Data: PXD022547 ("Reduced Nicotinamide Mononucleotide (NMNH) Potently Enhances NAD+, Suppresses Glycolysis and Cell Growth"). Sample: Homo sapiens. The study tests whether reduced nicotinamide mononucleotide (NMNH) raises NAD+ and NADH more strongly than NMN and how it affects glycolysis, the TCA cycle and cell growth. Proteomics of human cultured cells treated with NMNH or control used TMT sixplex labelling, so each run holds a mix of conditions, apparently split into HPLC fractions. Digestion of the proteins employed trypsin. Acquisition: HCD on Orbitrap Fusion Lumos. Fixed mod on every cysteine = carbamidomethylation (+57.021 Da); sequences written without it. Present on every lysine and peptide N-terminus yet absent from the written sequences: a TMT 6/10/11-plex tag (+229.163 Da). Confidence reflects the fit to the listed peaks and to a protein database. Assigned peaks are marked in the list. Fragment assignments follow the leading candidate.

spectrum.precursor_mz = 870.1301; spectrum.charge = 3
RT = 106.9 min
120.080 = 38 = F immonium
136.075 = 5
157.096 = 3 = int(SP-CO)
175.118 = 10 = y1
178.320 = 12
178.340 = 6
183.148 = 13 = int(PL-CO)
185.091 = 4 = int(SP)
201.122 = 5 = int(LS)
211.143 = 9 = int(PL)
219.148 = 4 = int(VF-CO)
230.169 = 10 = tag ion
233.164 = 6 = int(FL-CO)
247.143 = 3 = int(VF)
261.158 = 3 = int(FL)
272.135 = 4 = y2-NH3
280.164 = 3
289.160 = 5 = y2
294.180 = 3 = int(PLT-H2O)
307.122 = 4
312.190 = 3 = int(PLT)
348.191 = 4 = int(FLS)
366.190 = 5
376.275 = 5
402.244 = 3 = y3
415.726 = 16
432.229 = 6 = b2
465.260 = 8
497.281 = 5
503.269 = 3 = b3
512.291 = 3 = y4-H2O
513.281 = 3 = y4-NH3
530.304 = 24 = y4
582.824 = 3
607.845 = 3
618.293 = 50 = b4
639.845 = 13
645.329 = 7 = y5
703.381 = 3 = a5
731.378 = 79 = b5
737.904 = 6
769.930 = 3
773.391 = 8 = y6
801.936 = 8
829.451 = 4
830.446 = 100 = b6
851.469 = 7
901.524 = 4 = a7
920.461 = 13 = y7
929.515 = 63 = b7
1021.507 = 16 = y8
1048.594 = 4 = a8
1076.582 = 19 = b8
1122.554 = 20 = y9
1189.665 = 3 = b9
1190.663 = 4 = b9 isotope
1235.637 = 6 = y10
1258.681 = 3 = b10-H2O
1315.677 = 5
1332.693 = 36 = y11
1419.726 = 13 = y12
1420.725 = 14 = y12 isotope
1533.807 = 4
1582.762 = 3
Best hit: SDADLVVFLSPLTTFQDQLNR [almost certain, 99%]
Elemental formula: C114[13C]4H187N28[15N]O37; Theoretical neutral mass: 2607.3747 Da; Mass error: -2.4 ppm; Matched intensity: 83%; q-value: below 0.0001; Organism: Homo sapiens; Measured neutral mass: 2607.368 Da; Order not fixed by the main ion series: S1-D2